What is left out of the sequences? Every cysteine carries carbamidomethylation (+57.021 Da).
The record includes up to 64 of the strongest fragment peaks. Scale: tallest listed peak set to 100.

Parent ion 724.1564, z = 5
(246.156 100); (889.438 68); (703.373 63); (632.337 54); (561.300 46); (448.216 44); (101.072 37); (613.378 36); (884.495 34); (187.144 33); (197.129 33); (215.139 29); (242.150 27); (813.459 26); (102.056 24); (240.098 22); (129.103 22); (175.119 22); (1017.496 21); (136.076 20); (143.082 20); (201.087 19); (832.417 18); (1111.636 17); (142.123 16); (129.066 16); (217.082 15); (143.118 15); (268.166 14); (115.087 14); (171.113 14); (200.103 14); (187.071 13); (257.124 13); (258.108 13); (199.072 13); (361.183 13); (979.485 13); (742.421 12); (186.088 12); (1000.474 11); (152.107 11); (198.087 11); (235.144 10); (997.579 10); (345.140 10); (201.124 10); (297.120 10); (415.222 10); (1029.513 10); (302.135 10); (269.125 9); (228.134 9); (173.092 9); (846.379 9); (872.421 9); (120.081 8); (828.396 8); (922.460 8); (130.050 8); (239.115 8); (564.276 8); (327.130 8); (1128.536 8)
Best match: LTAEVENAKCQNSKLEAAVAQSEQQGEAALSDAR
Conf.: 90%
Not ruled out: none
Formula: C147H246N46O58S
Mass error: +0.6 ppm
Intensity explained: 73%
Bonds covered: 13 of 33
Precursor neutral mass: 3615.746 Da
Order not shown by the fragments: L1-T2, A3-E4, V5-A18, V19-Q24
Marked peaks:
(246.156 100) = y2; (889.438 68) = y9; (703.373 63) = y7; (632.337 54) = y6; (561.300 46) = y5; (448.216 44) = y4; (101.072 37) = imm(Q); (613.378 36) = ?; (884.495 34) = ?; (187.144 33) = a2; (197.129 33) = b2-H2O; (215.139 29) = b2; (242.150 27) = internal AAV; (813.459 26) = ?; (102.056 24) = imm(E); (240.098 22) = internal EQ-H2O; (129.103 22) = ?; (175.119 22) = y1; (1017.496 21) = y10; (136.076 20) = ?; (143.082 20) = internal AA; (201.087 19) = internal AE; (832.417 18) = y8; (1111.636 17) = ?; (142.123 16) = ?; (129.066 16) = ?; (217.082 15) = internal SE; (143.118 15) = internal AV-CO; (268.166 14) = b3-H2O; (115.087 14) = internal AA-CO; (171.113 14) = internal AV; (200.103 14) = internal AQ; (187.071 13) = internal GE; (257.124 13) = internal QQ; (258.108 13) = internal EQ; (199.072 13) = internal SE-H2O; (361.183 13) = y3; (979.485 13) = b18(2+); (742.421 12) = ?; (186.088 12) = internal NA; (1000.474 11) = y10-NH3; (152.107 11) = ?; (198.087 11) = ?; (235.144 10) = ?; (997.579 10) = ?; (345.140 10) = internal QSE; (201.124 10) = internal LS; (297.120 10) = ?; (415.222 10) = b4; (1029.513 10) = ?; (302.135 10) = internal TAE; (269.125 9) = ?; (228.134 9) = ?; (173.092 9) = internal TA; (846.379 9) = ?; (872.421 9) = ?; (120.081 8) = ?; (828.396 8) = ?; (922.460 8) = ?; (130.050 8) = ?; (239.115 8) = ?; (564.276 8) = y11-H2O(2+); (327.130 8) = internal QSE-H2O; (1128.536 8) = y11-NH3

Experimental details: Species sampled: Homo sapiens. enzyme=trypsin. The spectra were recorded with HCD fragmentation.